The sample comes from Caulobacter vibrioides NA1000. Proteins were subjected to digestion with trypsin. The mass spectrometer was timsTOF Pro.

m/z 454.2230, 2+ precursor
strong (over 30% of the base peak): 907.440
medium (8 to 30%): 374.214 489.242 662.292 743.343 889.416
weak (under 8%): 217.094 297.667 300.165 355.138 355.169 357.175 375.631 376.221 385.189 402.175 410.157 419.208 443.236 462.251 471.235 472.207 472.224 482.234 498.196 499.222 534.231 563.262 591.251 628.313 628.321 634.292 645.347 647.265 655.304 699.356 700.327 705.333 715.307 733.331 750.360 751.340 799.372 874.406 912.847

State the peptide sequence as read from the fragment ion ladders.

The neutral mass of the precursor (m/z 454.2230, 2+) is 906.431 Da.

y ladder, read from the C-terminal end, beginning with water plus a proton (19.018):
y? 374.214: +355.196 = unidentified residues
y? 489.242: +115.028 = D
y? 645.347: +156.105 = R
Taking the last y ion from MH+ leaves 262.09 = a gap that could be D + F, or M + M

b ladder from the N-terminus, baseline proton = 1.007:
b? 419.208: +418.201 = unidentified residues
b? 534.231: +115.023 = D
b? 591.251: +57.020 = G
b? 662.292: +71.041 = A
b? 733.331: +71.039 = A
How far from the last b ion to MH+ minus water? 156.10 = R

These singly charged ions give only part of the sequence: [gap 262.09]RDGAAR.

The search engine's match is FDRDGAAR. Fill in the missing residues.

262.09 Da is FD, whose residues add up to 262.095.
Peptide mass: 906.431 Da (calculated).

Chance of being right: 99%
Ion assignments: [(300.165, "y3-NH3"), (374.214, "y4"), (402.175, "b3-NH3"), (419.208, "b3"), (471.235, "y5-H2O"), (472.207, "y5-NH3"), (489.242, "y5"), (534.231, "b4"), (563.262, "a5"), (591.251, "b5"), (628.313, "y6-NH3"), (634.292, "a6"), (645.347, "y6"), (662.292, "b6"), (705.333, "a7"), (715.307, "b7-H2O"), (733.331, "b7"), (743.343, "y7-NH3"), (907.440, "parent")]